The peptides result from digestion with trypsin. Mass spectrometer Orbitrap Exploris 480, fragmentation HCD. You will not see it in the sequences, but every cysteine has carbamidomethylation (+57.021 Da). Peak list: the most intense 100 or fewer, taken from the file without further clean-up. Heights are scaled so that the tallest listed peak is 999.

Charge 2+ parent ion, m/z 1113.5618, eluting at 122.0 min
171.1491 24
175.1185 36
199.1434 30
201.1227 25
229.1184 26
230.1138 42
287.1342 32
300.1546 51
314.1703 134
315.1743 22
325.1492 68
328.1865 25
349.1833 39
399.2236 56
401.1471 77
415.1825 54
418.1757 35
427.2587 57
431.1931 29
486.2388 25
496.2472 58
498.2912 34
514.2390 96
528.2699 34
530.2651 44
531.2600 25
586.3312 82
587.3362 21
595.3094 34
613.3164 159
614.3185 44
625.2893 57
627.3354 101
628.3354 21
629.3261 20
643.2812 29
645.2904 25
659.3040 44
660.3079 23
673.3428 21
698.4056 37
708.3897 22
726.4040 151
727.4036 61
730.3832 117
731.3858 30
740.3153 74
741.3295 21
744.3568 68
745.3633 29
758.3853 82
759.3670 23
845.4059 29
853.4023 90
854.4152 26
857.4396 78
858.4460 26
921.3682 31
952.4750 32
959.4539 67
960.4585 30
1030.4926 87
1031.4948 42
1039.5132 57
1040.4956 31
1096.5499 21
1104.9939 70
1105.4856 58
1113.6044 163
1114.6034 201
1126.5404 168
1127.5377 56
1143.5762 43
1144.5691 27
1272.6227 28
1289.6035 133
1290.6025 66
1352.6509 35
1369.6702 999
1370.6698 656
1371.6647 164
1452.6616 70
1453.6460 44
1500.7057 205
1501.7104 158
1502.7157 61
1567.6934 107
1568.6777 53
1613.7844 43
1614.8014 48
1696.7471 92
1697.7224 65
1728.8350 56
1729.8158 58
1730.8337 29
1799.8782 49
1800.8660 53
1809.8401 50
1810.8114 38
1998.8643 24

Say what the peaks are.
* 171.15 = a2
* 175.12 = y1
* 199.14 = b2
* 201.12 = internal SL
* 229.12 = internal DI
* 300.15 = internal DIA
* 314.17 = b3
* 315.17 = b3 13C
* 328.19 = internal VDI
* 399.22 = internal VDIA
* 415.18 = internal DIAD
* 427.26 = b4
* 431.19 = internal ADLM
* 498.29 = b5
* 586.33 = y5
* 587.34 = y5 13C
* 595.31 = b6-H2O
* 613.32 = b6
* 614.32 = b6 13C
* 698.41 = a7
* 708.39 = b7-H2O
* 726.40 = b7
* 727.40 = b7 13C
* 730.38 = y7
* 731.39 = y7 13C
* 845.41 = y8
* 857.44 = b8
* 858.45 = b8 13C
* 959.45 = y9
* 960.46 = y9 13C
* 1030.49 = y10
* 1031.49 = y10 13C
* 1126.54 = y11-NH3
* 1127.54 = y11-NH3 13C
* 1143.58 = y11
* 1272.62 = y12
* 1352.65 = y13-NH3
* 1369.67 = y13
* 1370.67 = y13 13C
* 1371.66 = y13 13C2
* 1500.71 = y14
* 1501.71 = y14 13C
* 1502.72 = y14 13C2
* 1613.78 = y15
* 1614.80 = y15 13C
* 1728.84 = y16
* 1799.88 = y17

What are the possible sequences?
1. VVDIADLMPELANDGSPNSLR	firm, 99%
Further peaks fit a co-eluting peptide: QTGMLEDYYSSVLDEFSSR (2+), giving b2 230.11, b3 287.13, y3 349.18, b4 418.18, y4 496.25, b5 531.26, y5 625.29, y6 740.32, y7 853.40, y8 952.48, y11 1289.60, y12 1452.66, y13 1567.69